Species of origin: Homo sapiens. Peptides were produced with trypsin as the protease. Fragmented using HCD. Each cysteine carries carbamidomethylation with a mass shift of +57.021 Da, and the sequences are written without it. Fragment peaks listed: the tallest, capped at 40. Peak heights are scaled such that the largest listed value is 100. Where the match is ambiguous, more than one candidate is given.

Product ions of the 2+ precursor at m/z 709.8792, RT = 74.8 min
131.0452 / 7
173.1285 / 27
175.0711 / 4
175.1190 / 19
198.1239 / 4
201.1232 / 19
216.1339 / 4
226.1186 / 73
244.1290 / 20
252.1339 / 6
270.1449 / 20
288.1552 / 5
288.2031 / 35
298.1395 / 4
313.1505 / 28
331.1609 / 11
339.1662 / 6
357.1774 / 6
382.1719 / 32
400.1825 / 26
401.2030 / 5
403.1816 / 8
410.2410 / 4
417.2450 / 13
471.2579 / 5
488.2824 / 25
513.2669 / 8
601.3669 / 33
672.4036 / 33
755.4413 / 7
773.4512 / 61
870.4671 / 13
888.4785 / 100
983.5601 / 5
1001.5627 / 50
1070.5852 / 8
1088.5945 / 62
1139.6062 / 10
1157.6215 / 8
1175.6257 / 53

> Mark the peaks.
175.1190 (y1), 288.2031 (y2), 417.2450 (y3), 488.2824 (y4), 601.3669 (y5), 672.4036 (y6), 773.4512 (y7), 888.4785 (y8), 1001.5627 (y9), 1088.5945 (y10), 1175.6257 (y11), 131.0452 (b1), 244.1290 (b2), 331.1609 (b3), 471.2579 (y4-17), 755.4413 (y7-18), 870.4671 (y8-18), 983.5601 (y9-18), 1070.5852 (y10-18), 1157.6215 (y11-18), 226.1186 (b2-18), 313.1505 (b3-18), 400.1825 (b4-18), 513.2669 (b5-18), 216.1339 (a2), 173.1285 (LS-28 internal), 175.0711 (SS internal), 201.1232 (LS internal), 270.1449 (LSS-18 internal), 288.1552 (LSS internal), 401.2030 (LDTA internal), 403.1816 (SSLD internal)

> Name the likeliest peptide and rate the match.
1) (carb)-SLSSLDTALAELR: 99%

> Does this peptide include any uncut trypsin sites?
Zero missed sites.

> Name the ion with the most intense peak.
Ion: y8. m/z: 888.4785. Corresponds to the last 8 residues (DTALAELR), charge 1+.

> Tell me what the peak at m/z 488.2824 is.
Ion: y4. m/z: 488.2824. Corresponds to the last 4 residues (AELR), charge 1+.